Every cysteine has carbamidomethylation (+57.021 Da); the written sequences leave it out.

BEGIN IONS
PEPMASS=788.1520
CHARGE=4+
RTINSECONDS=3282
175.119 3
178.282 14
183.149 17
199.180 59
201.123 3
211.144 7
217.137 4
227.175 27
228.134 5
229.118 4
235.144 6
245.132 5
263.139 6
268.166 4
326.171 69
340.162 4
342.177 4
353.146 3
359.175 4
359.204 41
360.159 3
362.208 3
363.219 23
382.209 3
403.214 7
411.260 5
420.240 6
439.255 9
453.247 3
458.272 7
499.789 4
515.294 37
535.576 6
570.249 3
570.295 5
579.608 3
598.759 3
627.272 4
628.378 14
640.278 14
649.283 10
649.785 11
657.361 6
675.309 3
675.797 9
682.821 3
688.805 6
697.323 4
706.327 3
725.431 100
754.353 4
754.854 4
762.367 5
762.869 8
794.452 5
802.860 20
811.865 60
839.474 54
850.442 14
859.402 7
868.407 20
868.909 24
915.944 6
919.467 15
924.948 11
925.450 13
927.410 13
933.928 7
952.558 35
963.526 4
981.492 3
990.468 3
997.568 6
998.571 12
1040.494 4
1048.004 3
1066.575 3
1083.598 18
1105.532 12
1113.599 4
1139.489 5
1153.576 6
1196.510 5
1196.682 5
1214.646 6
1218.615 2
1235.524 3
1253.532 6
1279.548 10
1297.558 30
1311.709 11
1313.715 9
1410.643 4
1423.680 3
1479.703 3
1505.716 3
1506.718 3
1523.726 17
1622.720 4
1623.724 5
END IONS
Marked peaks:
| m/z | ion |
|---|---|
| 175.119 | y1 +R |
| 359.204 | y3 +PS |
| 458.272 | y4 +V |
| 515.294 | y5 +G |
| 628.378 | y6 +L |
| 725.431 | y7 +P |
| 363.219 | y7^2+ |
| 839.474 | y8 +N |
| 420.240 | y8^2+ |
| 952.558 | y9 +L |
| 1083.598 | y10 +M |
| 1196.682 | y11 +I |
| 1311.709 | y12 +D |
| 439.255 | b4 |
| 927.410 | b8 |
| 342.177 | y3-NH3 |
| 1066.575 | y10-NH3 |
| 411.260 | a4 |
| 268.166 | internal PLG |
| 326.171 | internal VPE |
| 359.175 | internal MLN |
| 360.159 | internal DIM |
| 382.209 | internal NPLG |
| 570.295 | internal PIDIM |
Top candidate: IVPEEDM(ox)PYLPDGRPIDIMLNPLGVPSR
ID confidence: good
Close rivals: none found
Mods: oxidation on M7
Chemical formula: C140H225N35O43S2
Explained intensity: 42%
Bonds covered: 13 of 27
Residues the ladder does not order: I1-E4, E5-P8, Y9-I16, P26-S27

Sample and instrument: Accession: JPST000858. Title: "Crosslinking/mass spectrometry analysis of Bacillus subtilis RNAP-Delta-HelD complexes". Sample details: organism: Bacillus subtilis; material: purified RNA polymerase complex; genotype: RNAP from helD and rpoE (delta) deletion strain; treatment: none (RNAP alone); extract: SEC-enriched crosslinked peptides; fraction: SEC fraction 5. The digest was prepared with trypsin. Measured on Orbitrap Fusion Lumos.